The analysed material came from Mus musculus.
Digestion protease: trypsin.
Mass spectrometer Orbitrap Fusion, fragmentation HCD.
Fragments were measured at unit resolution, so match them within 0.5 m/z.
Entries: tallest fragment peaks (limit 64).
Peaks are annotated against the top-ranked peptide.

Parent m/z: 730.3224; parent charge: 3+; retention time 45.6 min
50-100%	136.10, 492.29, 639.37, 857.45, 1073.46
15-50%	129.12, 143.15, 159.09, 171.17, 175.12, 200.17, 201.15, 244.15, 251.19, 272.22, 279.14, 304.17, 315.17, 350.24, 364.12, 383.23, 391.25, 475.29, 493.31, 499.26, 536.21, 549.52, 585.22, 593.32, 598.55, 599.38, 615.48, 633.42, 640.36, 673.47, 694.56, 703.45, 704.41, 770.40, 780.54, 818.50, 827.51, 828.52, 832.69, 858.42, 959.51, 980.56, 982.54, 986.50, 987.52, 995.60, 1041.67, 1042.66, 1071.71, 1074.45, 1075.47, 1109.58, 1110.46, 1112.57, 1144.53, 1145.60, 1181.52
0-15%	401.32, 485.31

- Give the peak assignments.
  143.15 is a2 | 171.17 is b2 | 175.12 is y1 | 244.15 is a3 | 272.22 is b3 | 304.17 is y2 | 383.23 is b4-H2O | 391.25 is y3 | 401.32 is b4 | 475.29 is y4-NH3 | 492.29 is y4 | 493.31 is y4 M+1 | 593.32 is b12-H2O++ | 599.38 is b6-NH3 | 639.37 is y5 | 640.36 is y5 M+1 | 694.56 is y12++ | 770.40 is y6 | 857.45 is y7 | 858.42 is y7 M+1 | 959.51 is y17++ | 986.50 is y8 | 987.52 is y8 M+1 | 1073.46 is y9 | 1074.45 is y9 M+1 | 1144.53 is y10 | 1145.60 is y10 M+1

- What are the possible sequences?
  GLTESQDADQASESMFTSER (prob. 90%)

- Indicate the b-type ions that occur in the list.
  b2, b3 and b4.

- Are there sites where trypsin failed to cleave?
  None.

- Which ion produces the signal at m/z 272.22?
  m/z: 272.22 | Ion: b3 | Description: the first 3 residues (GLT), charge 1+

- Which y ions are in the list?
  y1, y2, y3, y4, y5, y6, y7, y8, y9, y10, y12 and y17.